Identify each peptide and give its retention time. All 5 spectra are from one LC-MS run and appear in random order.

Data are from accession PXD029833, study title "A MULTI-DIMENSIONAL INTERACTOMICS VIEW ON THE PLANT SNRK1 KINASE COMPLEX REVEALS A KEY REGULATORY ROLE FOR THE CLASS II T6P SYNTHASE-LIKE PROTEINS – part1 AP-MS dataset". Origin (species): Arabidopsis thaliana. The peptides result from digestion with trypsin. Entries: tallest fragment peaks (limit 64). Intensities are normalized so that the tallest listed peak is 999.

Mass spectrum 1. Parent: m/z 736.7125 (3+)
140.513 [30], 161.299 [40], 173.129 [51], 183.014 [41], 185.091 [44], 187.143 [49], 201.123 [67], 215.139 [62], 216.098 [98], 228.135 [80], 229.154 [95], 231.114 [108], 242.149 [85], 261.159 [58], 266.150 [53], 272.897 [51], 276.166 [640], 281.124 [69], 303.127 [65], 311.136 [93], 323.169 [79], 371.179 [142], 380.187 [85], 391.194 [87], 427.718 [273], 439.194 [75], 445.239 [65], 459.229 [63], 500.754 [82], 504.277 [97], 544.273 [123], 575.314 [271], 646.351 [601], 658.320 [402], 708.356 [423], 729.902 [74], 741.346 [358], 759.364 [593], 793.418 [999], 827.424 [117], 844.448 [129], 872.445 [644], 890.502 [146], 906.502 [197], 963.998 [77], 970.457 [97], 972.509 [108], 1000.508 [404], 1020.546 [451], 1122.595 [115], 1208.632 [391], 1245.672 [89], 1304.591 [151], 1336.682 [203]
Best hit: RDEGSITIQSTNLFAALDTR (0.99)
Peak annotations:
140.513 [30] "unassigned", 161.299 [40] "unassigned", 173.129 [51] "int SI-CO", 183.014 [41] "unassigned", 185.091 [44] "unassigned", 187.143 [49] "int IT-CO", 201.123 [67] "int SI", 215.139 [62] "int IT", 216.098 [98] "int QS", 228.135 [80] "int NL", 229.154 [95] "unassigned", 231.114 [108] "unassigned", 242.149 [85] "int IQ", 261.159 [58] "int LF", 266.150 [53] "unassigned", 272.897 [51] "unassigned", 276.166 [640] "y2", 281.124 [69] "unassigned", 303.127 [65] "int STN", 311.136 [93] "unassigned", 323.169 [79] "unassigned", 371.179 [142] "b7-H2O^2", 380.187 [85] "b7^2", 391.194 [87] "y3", 427.718 [273] "b8-H2O^2", 439.194 [75] "unassigned", 445.239 [65] "y8-NH3^2", 459.229 [63] "unassigned", 500.754 [82] "b9^2", 504.277 [97] "y4", 544.273 [123] "b10^2", 575.314 [271] "y5", 646.351 [601] "y6", 658.320 [402] "b6", 708.356 [423] "b13^2", 729.902 [74] "unassigned", 741.346 [358] "b7-H2O", 759.364 [593] "b7", 793.418 [999] "y7", 827.424 [117] "unassigned", 844.448 [129] "a8", 872.445 [644] "b8", 890.502 [146] "unassigned", 906.502 [197] "y8", 963.998 [77] "unassigned", 970.457 [97] "unassigned", 972.509 [108] "a9", 1000.508 [404] "b9", 1020.546 [451] "y9", 1122.595 [115] "unassigned", 1208.632 [391] "y11", 1245.672 [89] "unassigned", 1304.591 [151] "unassigned", 1336.682 [203] "y12"
Recorded at 48.0 min

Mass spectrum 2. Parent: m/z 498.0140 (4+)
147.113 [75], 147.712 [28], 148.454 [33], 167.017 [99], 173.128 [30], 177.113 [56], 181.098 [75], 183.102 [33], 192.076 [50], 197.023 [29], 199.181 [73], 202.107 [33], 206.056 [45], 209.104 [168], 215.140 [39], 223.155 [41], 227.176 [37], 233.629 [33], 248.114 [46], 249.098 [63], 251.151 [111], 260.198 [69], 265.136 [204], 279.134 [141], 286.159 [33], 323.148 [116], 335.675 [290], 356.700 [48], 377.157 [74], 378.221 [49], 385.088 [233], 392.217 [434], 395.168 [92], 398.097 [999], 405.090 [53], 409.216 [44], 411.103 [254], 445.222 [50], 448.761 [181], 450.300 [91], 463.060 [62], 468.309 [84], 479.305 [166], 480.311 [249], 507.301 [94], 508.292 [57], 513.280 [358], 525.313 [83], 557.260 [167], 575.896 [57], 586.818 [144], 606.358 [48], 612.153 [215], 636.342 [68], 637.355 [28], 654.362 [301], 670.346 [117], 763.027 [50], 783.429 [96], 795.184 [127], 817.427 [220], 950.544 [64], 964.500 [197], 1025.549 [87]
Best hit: AHNPHLLIEFYEQHLK (0.99)
Peak annotations:
147.113 [75] "y1", 147.712 [28] "unassigned", 148.454 [33] "unassigned", 167.017 [99] "unassigned", 173.128 [30] "unassigned", 177.113 [56] "unassigned", 181.098 [75] "unassigned", 183.102 [33] "unassigned", 192.076 [50] "unassigned", 197.023 [29] "unassigned", 199.181 [73] "int LL-CO", 202.107 [33] "unassigned", 206.056 [45] "unassigned", 209.104 [168] "b2", 215.140 [39] "unassigned", 223.155 [41] "int HL-CO", 227.176 [37] "int LL", 233.629 [33] "unassigned", 248.114 [46] "unassigned", 249.098 [63] "unassigned", 251.151 [111] "int HL", 260.198 [69] "y2", 265.136 [204] "unassigned", 279.134 [141] "b5^2", 286.159 [33] "unassigned", 323.148 [116] "b3", 335.675 [290] "b6^2", 356.700 [48] "unassigned", 377.157 [74] "int EQH-H2O", 378.221 [49] "unassigned", 385.088 [233] "unassigned", 392.217 [434] "b7^2", 395.168 [92] "int EQH", 398.097 [999] "unassigned", 405.090 [53] "unassigned", 409.216 [44] "y6^2", 411.103 [254] "unassigned", 445.222 [50] "unassigned", 448.761 [181] "b8^2", 450.300 [91] "unassigned", 463.060 [62] "unassigned", 468.309 [84] "unassigned", 479.305 [166] "unassigned", 480.311 [249] "unassigned", 507.301 [94] "unassigned", 508.292 [57] "y4-NH3", 513.280 [358] "b9^2", 525.313 [83] "y4", 557.260 [167] "b5", 575.896 [57] "unassigned", 586.818 [144] "b10^2", 606.358 [48] "unassigned", 612.153 [215] "unassigned", 636.342 [68] "y5-H2O", 637.355 [28] "unassigned", 654.362 [301] "y5", 670.346 [117] "b6", 763.027 [50] "unassigned", 783.429 [96] "b7", 795.184 [127] "unassigned", 817.427 [220] "y6", 950.544 [64] "unassigned", 964.500 [197] "y7", 1025.549 [87] "b9"
Recorded at 45.3 min

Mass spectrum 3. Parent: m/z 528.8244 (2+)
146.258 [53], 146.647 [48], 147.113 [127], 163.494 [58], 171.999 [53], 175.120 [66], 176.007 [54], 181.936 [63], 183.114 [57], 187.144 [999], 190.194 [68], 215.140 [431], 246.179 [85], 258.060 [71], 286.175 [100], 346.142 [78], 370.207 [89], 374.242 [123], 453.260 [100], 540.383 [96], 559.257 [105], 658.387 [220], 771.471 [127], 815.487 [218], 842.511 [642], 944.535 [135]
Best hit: TIALNAVNLK (0.99)
Peak annotations:
146.258 [53] "unassigned", 146.647 [48] "unassigned", 147.113 [127] "y1", 163.494 [58] "unassigned", 171.999 [53] "unassigned", 175.120 [66] "unassigned", 176.007 [54] "unassigned", 181.936 [63] "unassigned", 183.114 [57] "unassigned", 187.144 [999] "a2", 190.194 [68] "unassigned", 215.140 [431] "b2", 246.179 [85] "unassigned", 258.060 [71] "unassigned", 286.175 [100] "b3", 346.142 [78] "unassigned", 370.207 [89] "int ALNA", 374.242 [123] "y3", 453.260 [100] "unassigned", 540.383 [96] "unassigned", 559.257 [105] "unassigned", 658.387 [220] "y6", 771.471 [127] "y7", 815.487 [218] "unassigned", 842.511 [642] "y8", 944.535 [135] "unassigned"
Recorded at 38.3 min

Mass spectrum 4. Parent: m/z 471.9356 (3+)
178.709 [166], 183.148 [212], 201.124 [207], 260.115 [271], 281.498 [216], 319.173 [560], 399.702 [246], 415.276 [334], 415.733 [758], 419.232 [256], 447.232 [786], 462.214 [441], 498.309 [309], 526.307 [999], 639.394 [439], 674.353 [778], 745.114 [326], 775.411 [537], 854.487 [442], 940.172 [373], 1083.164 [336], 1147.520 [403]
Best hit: LRQQITNLQGSR (0.99)
Peak annotations:
178.709 [166] "unassigned", 183.148 [212] "unassigned", 201.124 [207] "unassigned", 260.115 [271] "unassigned", 281.498 [216] "unassigned", 319.173 [560] "y3", 399.702 [246] "unassigned", 415.276 [334] "unassigned", 415.733 [758] "unassigned", 419.232 [256] "b7-NH3^2", 447.232 [786] "y4", 462.214 [441] "unassigned", 498.309 [309] "unassigned", 526.307 [999] "b4", 639.394 [439] "b5", 674.353 [778] "y6", 745.114 [326] "unassigned", 775.411 [537] "y7", 854.487 [442] "b7", 940.172 [373] "unassigned", 1083.164 [336] "unassigned", 1147.520 [403] "unassigned"
Recorded at 25.4 min

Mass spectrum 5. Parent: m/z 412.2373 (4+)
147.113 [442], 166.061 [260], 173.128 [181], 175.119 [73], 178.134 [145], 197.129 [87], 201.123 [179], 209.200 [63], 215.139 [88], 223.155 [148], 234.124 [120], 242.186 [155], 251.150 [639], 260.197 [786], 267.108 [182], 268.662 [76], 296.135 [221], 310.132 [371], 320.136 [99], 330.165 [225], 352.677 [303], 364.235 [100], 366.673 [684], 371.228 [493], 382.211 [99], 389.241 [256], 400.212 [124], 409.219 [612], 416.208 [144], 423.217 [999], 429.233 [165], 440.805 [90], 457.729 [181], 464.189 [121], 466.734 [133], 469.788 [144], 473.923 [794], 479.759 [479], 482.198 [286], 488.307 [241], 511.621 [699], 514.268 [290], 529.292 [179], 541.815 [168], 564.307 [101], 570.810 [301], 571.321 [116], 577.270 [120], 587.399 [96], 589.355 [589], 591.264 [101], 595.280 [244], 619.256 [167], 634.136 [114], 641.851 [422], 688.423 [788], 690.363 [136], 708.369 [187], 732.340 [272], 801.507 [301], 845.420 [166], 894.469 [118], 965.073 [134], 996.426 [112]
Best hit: LLHEASGHIVTVELK (0.99)
Peak annotations:
147.113 [442] "y1", 166.061 [260] "unassigned", 173.128 [181] "int VT-CO", 175.119 [73] "unassigned", 178.134 [145] "unassigned", 197.129 [87] "unassigned", 201.123 [179] "int VT", 209.200 [63] "unassigned", 215.139 [88] "unassigned", 223.155 [148] "int LH-CO", 234.124 [120] "unassigned", 242.186 [155] "y2-H2O", 251.150 [639] "int LH", 260.197 [786] "y2", 267.108 [182] "int HE", 268.662 [76] "unassigned", 296.135 [221] "unassigned", 310.132 [371] "unassigned", 320.136 [99] "unassigned", 330.165 [225] "int TVE", 352.677 [303] "unassigned", 364.235 [100] "b3", 366.673 [684] "unassigned", 371.228 [493] "y3-H2O", 382.211 [99] "unassigned", 389.241 [256] "y3", 400.212 [124] "unassigned", 409.219 [612] "unassigned", 416.208 [144] "unassigned", 423.217 [999] "b8^2", 429.233 [165] "int VTVE", 440.805 [90] "unassigned", 457.729 [181] "unassigned", 464.189 [121] "unassigned", 466.734 [133] "unassigned", 469.788 [144] "y8^2", 473.923 [794] "y13^3", 479.759 [479] "b9^2", 482.198 [286] "unassigned", 488.307 [241] "y4", 511.621 [699] "y14^3", 514.268 [290] "unassigned", 529.292 [179] "b10^2", 541.815 [168] "y10^2", 564.307 [101] "b5", 570.810 [301] "b11-H2O^2", 571.321 [116] "unassigned", 577.270 [120] "unassigned", 587.399 [96] "unassigned", 589.355 [589] "y5", 591.264 [101] "unassigned", 595.280 [244] "unassigned", 619.256 [167] "unassigned", 634.136 [114] "unassigned", 641.851 [422] "y12^2", 688.423 [788] "y6", 690.363 [136] "b7-H2O", 708.369 [187] "b7", 732.340 [272] "unassigned", 801.507 [301] "y7", 845.420 [166] "b8", 894.469 [118] "unassigned", 965.073 [134] "unassigned", 996.426 [112] "unassigned"
Recorded at 36.2 min